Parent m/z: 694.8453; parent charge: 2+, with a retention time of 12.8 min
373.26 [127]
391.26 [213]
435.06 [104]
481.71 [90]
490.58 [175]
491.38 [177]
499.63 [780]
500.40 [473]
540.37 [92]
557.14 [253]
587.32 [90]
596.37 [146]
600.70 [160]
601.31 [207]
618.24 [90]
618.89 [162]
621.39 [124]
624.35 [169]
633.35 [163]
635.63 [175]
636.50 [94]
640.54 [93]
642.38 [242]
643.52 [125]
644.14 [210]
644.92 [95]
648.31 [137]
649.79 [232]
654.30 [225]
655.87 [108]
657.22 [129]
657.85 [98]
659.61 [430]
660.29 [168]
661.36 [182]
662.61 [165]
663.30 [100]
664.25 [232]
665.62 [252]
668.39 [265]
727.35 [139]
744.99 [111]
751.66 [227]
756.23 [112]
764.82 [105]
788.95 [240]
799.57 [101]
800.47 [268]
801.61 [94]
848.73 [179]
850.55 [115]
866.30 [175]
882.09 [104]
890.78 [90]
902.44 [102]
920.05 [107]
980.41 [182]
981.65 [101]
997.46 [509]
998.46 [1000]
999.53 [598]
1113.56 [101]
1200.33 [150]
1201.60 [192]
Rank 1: TSSDPTC[+57.0215]VEK[+4.0251]EK[+4.0251] (prob. 0.99)
Modified residues: carbamidomethylation on C7, a SILAC label on K10 and a SILAC label on K12 | Formula: C55H85[2H]8N15O24S | Precursor error: +1.4 ppm | Intensity explained: 26% | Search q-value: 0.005 | Protein: Exportin-1 (XPO1, O14980) | Organism: Homo sapiens | Measured neutral mass: 1387.676 Da | Stretches of unproven order: T1-S3, P5-T6, V8-K12
Identified fragments:
m/z 640.54: y_5
m/z 800.47: y_6 +C[+57.0215]
m/z 998.46: y_8 +PT
m/z 499.63: y_8^2
m/z 1113.56: y_9 +D
m/z 391.26: b_4
m/z 373.26: b_4-H2O
m/z 801.61: y_6+i
m/z 999.53: y_8+i

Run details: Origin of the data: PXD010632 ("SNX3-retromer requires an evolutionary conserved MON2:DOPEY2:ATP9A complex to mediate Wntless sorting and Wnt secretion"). This one is from Homo sapiens. SILAC-labelled (light/medium/heavy) RPE-1 cells lysed in NP40 buffer; GFP nanotrap immunoisolation; pooled beads eluted in LDS buffer; SDS-PAGE separation; LC-MS/MS on LTQ Orbitrap Velos. Sample conditions: strain: RPE-1; material: cell lysate; extract: GFP nanotrap immunoprecipitation; silac channels: GFP (light), GFP-SNX3 (medium), GFP-SNX12 (heavy). Digestion protease: trypsin. Instrument = LTQ Orbitrap Velos; fragmentation = CID. Fragments were measured at unit resolution, so match them within 0.5 m/z.